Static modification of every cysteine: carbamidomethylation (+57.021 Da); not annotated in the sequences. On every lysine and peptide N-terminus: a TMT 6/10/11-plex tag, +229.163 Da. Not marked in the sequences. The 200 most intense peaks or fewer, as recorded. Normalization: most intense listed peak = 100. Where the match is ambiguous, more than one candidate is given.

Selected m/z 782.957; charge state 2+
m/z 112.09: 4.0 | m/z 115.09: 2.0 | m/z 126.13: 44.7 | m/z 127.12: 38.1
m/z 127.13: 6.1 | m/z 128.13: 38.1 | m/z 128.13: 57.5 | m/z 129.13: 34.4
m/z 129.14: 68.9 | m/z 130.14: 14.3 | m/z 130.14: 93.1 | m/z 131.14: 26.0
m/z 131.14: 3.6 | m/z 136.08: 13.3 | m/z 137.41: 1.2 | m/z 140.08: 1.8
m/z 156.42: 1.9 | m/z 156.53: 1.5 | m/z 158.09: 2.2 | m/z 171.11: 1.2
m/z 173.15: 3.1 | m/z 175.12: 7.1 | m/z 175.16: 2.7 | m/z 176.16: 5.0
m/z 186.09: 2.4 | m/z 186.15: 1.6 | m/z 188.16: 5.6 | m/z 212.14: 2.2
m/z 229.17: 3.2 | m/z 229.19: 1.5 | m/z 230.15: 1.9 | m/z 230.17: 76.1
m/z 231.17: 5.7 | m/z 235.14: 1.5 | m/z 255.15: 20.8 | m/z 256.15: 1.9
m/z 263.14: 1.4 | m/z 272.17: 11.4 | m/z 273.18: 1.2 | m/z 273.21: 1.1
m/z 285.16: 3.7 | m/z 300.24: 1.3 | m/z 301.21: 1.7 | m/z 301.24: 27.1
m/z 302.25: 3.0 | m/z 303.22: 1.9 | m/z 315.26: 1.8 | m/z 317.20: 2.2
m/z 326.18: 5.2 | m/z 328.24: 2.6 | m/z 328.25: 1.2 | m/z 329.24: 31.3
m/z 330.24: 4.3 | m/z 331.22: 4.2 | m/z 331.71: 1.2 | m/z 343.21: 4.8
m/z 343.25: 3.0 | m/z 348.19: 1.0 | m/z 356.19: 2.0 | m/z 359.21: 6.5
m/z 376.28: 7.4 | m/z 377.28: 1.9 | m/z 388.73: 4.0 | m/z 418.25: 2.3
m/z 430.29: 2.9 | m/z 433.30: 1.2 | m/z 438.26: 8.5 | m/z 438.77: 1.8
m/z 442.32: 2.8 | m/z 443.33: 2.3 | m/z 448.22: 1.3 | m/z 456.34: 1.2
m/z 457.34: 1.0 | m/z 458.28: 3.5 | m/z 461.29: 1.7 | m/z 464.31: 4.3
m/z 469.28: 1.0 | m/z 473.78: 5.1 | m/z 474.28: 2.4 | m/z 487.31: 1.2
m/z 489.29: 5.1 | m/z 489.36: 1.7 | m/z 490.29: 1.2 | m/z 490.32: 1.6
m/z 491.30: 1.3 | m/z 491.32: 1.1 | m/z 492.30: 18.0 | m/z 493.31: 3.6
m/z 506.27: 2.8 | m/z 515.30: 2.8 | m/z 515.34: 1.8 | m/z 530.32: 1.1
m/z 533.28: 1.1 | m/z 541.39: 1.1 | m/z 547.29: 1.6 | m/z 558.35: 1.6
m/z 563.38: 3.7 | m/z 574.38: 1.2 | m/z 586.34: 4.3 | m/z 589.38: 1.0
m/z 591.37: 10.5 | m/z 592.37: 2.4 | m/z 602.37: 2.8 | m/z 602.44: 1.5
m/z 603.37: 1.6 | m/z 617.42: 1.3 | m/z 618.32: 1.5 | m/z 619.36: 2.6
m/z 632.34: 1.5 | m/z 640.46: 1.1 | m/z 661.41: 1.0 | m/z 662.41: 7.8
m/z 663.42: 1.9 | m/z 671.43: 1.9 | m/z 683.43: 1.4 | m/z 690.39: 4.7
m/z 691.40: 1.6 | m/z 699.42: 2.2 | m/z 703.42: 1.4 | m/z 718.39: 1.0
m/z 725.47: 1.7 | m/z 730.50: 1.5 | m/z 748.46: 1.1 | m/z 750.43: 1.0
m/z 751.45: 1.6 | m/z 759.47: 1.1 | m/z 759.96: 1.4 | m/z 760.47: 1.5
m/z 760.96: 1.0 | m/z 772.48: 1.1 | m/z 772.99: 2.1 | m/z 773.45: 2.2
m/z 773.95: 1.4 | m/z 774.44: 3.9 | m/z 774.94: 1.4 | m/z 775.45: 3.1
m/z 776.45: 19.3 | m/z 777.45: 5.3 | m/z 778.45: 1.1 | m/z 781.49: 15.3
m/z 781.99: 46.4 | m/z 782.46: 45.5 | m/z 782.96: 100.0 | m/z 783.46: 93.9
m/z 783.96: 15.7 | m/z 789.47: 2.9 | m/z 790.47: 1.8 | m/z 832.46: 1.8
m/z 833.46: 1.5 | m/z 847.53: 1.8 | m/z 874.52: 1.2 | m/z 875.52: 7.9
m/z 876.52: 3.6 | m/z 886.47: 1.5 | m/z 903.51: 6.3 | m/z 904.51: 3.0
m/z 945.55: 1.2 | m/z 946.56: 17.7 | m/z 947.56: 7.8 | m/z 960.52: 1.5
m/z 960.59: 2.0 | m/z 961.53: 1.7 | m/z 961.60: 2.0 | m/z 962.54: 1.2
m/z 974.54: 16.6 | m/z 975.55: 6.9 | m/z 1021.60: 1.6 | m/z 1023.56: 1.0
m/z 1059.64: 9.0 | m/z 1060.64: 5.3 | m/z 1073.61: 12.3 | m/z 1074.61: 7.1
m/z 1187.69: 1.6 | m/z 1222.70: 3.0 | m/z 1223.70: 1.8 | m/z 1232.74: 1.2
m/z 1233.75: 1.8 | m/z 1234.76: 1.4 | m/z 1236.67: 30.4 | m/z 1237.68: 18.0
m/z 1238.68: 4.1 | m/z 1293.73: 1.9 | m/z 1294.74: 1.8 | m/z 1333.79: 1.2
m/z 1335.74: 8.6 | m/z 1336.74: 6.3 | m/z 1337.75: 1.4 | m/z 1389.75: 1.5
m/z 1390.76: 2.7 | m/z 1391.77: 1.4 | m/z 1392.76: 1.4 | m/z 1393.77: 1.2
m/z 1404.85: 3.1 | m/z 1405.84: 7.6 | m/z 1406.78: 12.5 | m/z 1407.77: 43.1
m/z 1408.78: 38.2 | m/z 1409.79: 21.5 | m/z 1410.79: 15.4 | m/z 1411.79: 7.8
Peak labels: 175.12 y1 | 272.17 y2 | 343.21 y3 | 506.27 y4 | 619.36 y5 | 690.39 y6 | 789.47 y7 | 903.51 y8 | 974.54 y9 | 1073.61 y10 | 1236.67 y11 | 329.24 b1 | 492.30 b2 | 591.37 b3 | 662.41 b4 | 776.45 b5 | 875.52 b6 | 946.56 b7 | 1059.64 b8 | 1222.70 b9 | 1293.73 b10 | 158.09 y1-NH3 | 255.15 y2-NH3 | 326.18 y3-NH3 | 886.47 y8-NH3 | 301.24 a1 | 464.31 a2 | 563.38 a3 | 748.46 a5 | 847.53 a6 | 774.44 parent-NH3^2+ | 782.96 parent^2+ | 171.11 VA internal | 186.09 AN internal | 235.14 YV-CO internal | 263.14 YV internal | 285.16 VAN internal | 348.19 ALY internal | 356.19 ANVA internal | 448.22 YVAN internal | 112.09 imm. R-NH3 | 136.08 imm. Y | 230.17 tag ion | 126.13 reporter ion | 127.12 reporter ion | 127.13 reporter ion | 128.13 reporter ion | 128.13 reporter ion | 129.13 reporter ion | 129.14 reporter ion | 130.14 reporter ion | 130.14 reporter ion | 131.14 reporter ion | 131.14 reporter ion | 231.17 tag ion iso1 | 256.15 y2-NH3 iso1 | 273.18 y2 iso1 | 302.25 a1 iso1 | 330.24 b1 iso1 | 493.31 b2 iso1 | 592.37 b3 iso1 | 663.42 b4 iso1 | 691.40 y6 iso1 | 774.94 parent-NH3^2+ iso1 | 777.45 b5 iso1 | 778.45 b5 iso2 | 783.46 parent^2+ iso1 | 783.96 parent^2+ iso2 | 790.47 y7 iso1 | 876.52 b6 iso1 | 904.51 y8 iso1 | 947.56 b7 iso1 | 975.55 y9 iso1 | 1060.64 b8 iso1 | 1074.61 y10 iso1 | 1223.70 b9 iso1 | 1237.68 y11 iso1 | 1238.68 y11 iso2 | 1294.74 b10 iso1
Best candidate: VYVANVALYAPR
Reliability: high, 99%
Modified residues: only the fixed ones
Matched intensity: 70%
Residues the ladder does not order: none

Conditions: The biological source of the sample is Synechococcus elongatus PCC 7942 = FACHB-805. Sample conditions: strain: PCC 7942; time: dusk; extract: insoluble pellet fraction. Digestion protease: trypsin. Mass spectrometer Orbitrap Fusion Lumos, fragmentation HCD.